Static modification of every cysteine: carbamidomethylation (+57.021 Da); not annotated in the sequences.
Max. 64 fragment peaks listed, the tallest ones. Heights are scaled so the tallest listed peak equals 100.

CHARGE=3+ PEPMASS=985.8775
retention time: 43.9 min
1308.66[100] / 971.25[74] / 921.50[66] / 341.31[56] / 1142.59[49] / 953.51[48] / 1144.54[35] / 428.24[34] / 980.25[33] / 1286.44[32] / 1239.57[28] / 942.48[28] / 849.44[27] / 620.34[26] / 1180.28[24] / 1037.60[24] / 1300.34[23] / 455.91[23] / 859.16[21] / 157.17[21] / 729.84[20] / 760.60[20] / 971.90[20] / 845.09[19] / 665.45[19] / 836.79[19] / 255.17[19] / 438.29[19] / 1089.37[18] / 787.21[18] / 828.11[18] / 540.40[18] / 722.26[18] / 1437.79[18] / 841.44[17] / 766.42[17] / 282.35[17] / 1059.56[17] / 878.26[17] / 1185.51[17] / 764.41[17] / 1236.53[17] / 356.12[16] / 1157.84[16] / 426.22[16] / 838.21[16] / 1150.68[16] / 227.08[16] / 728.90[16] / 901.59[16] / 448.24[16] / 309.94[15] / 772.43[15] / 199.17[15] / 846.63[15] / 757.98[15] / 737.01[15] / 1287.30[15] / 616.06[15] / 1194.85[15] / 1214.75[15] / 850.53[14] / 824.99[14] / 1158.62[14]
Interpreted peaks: y26++ (1308.66) | b3+ (341.31) | y11+ (1142.59) | y8++ (428.24) | precursor-H2O+++ (980.25) | y12+ (1239.57) | y9+ (942.48) | y12++ (620.34) | y10-H2O+ (1037.60) | b17++ (859.16) | a2+ or y1-H2O+ (157.17) | y2-NH3+ (255.17) | b4+ (438.29) | b10++ (540.40) | y14+ (1437.79)
Best candidate: ALRPPHGPPRPGALTPTPSLSSQALPSPR, 0.90
Modified residues: none
Molecular formula: C131H215N41O37
Calculated monoisotopic mass: 2954.6203 Da
Precursor error: -3.2 ppm
Bonds covered: 8 of 28
Protein: Endothelial cell-selective adhesion molecule (ESAM, Q96AP7)
Residues: 318-346
Taxon: Homo sapiens

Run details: Species sampled: Homo sapiens. Conditions of this sample: run type: fraction series; strain: HCCLM3; material: cultured cells; health: hepatocellular carcinoma; medium: DMEM with 10% fetal bovine serum; extract: whole-cell lysate tryptic peptides, high-pH reversed-phase fractionated; fraction: 6. Cleaved with trypsin. These are HCD spectra acquired on Q Exactive HF. Fragment masses are of low resolution, good to about 0.5 m/z.